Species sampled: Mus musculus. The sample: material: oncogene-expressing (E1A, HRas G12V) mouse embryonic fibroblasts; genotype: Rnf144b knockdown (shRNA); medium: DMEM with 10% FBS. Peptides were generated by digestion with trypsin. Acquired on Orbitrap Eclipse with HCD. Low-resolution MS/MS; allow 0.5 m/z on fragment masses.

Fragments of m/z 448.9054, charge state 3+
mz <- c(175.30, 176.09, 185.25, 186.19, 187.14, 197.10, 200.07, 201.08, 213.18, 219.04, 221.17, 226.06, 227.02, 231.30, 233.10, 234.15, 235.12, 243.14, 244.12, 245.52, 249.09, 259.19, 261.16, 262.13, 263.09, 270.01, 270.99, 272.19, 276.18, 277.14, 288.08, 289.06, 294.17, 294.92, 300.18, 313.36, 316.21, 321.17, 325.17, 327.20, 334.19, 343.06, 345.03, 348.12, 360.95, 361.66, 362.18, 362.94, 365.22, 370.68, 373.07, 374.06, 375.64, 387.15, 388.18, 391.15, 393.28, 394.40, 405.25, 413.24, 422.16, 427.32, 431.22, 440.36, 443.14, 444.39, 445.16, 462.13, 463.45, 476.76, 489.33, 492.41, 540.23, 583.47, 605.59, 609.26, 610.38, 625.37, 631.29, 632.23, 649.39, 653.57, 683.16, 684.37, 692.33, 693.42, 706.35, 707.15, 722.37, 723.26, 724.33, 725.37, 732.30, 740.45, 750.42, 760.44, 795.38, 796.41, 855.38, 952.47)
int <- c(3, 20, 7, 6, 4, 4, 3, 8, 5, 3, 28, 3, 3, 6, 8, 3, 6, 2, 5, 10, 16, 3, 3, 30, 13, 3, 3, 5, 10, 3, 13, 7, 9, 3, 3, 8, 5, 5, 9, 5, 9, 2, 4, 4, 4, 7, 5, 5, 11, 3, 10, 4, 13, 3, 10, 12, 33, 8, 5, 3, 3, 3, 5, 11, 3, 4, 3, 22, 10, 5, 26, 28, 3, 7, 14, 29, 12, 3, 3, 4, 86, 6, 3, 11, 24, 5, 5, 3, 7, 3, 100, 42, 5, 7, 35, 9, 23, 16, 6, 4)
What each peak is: 175.30 y1; 276.18 y2; 294.17 b2; 365.22 a3; 388.18 y3-NH3; 391.15 b10^3 or y10-H2O^3; 393.28 b3; 394.40 b3 M+1; 405.25 y3; 492.41 y4; 605.59 y5; 653.57 b5; 692.33 y6; 693.42 y6 M+1; 740.45 b6; 952.47 y8
Best hit: RHVPYSLSETR
Match probability: 0.99
Not ruled out: none found
Mods: none
Calculated mass: 1343.6946 Da
Error: -0.2 ppm
Matched intensity: 18%
Source protein: Protein canopy homolog 4 (Cnpy4, Q8BQ47)
Protein positions: 81-91
Organism: Mus musculus
Precursor neutral mass: 1343.694 Da